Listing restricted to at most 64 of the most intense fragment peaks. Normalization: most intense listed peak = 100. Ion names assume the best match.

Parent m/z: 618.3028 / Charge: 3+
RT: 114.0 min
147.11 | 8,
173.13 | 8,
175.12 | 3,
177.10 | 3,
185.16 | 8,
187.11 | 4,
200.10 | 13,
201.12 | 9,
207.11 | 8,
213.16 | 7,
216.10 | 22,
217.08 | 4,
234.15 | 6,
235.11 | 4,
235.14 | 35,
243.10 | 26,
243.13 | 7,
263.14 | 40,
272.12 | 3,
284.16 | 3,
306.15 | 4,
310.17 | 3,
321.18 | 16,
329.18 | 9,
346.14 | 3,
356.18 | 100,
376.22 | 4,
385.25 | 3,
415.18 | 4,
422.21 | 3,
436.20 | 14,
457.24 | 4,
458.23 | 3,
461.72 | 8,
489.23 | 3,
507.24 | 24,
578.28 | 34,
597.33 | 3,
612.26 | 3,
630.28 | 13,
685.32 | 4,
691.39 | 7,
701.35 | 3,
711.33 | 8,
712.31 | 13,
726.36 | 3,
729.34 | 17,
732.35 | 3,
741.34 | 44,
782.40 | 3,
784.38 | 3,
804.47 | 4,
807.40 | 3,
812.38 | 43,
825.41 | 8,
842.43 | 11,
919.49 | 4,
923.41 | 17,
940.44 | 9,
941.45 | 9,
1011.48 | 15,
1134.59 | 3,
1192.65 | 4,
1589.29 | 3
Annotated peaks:
y1 +K 147.11
y2 +S 234.15
y3 +S 321.18
y4 +D 436.20
y5 +A 507.24
y6 +A 578.28
y7 +Y 741.34
y8 +A 812.38
y9 +Q 940.44
y10 +A 1011.48
b2 +TN 216.10
b3 +L 329.18
b4 +E 458.23
b6 +GD 630.28
b7 +V 729.34
b8 +L 842.43
y5-H2O 489.23
y9-NH3 923.41
y9-H2O²⁺ 461.72
b6-H2O 612.26
b7-H2O 711.33
b7-NH3 712.31
b8-NH3 825.41
a7 701.35
int VL-CO 185.16
int AQ 200.10
int AY-CO 207.11
int VL 213.16
int AY 235.11
int LE 243.13
int GDV 272.12
int AYA 306.15
int LEGD 415.18
y9+i 941.45
Peptide: TNLEGDVLAQAYAADSSK
Chance of being right: 99%
Could also be: nothing close
Formula: C78H125N21O31
Theoretical neutral mass: 1851.8850 Da
Backbone bonds with an ion: 15 of 17
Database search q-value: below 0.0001
From protein: Elongation factor Ts (tsf, P61331)
Taxon: Bdellovibrio bacteriovorus
Measured neutral mass: 1851.887 Da

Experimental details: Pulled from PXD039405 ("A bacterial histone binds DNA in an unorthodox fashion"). Conditions of this sample: organism: Bdellovibrio bacteriovorus; material: cells; extract: whole cell extract; method: Q Exactive, HCD, 120 min gradient. Peptides were generated by digestion with trypsin. The fragments were produced by HCD.